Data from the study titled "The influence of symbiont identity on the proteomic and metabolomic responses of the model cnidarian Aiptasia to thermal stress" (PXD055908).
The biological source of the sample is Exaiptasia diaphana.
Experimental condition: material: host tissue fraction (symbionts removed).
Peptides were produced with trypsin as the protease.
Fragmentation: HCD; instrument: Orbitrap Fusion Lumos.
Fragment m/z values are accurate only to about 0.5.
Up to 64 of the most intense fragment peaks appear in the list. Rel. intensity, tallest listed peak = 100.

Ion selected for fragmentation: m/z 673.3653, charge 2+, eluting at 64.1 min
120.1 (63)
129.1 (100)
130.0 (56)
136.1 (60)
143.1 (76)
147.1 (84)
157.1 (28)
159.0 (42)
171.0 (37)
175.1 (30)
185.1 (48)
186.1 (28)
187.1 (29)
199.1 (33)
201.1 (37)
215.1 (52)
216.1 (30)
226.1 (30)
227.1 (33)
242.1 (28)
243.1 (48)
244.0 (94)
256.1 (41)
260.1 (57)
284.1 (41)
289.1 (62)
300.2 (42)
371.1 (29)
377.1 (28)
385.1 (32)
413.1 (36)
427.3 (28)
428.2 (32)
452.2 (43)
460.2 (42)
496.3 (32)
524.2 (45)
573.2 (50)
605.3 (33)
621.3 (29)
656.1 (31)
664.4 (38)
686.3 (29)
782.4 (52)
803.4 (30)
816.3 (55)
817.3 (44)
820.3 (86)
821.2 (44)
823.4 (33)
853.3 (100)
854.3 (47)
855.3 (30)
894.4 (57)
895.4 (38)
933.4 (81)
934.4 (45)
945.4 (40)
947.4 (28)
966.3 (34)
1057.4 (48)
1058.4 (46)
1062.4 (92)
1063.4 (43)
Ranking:
- LGIELSQLDTEK | 0.99
Modifications: none; Chemical formula: C58H100N14O22; Backbone bonds with an ion: 7 of 11; Measured neutral mass: 1344.716 Da
Peak identities:
1062.4  y9
820.3  y7
147.1  y1
933.4  y8
143.1  a2
934.4  y8 M+1
821.2  y7 M+1
1063.4  y9 M+1
256.1  a3
284.1  b3
664.4  precursor-H2O++
171.0  b2
413.1  b4
605.3  y5
377.1  y3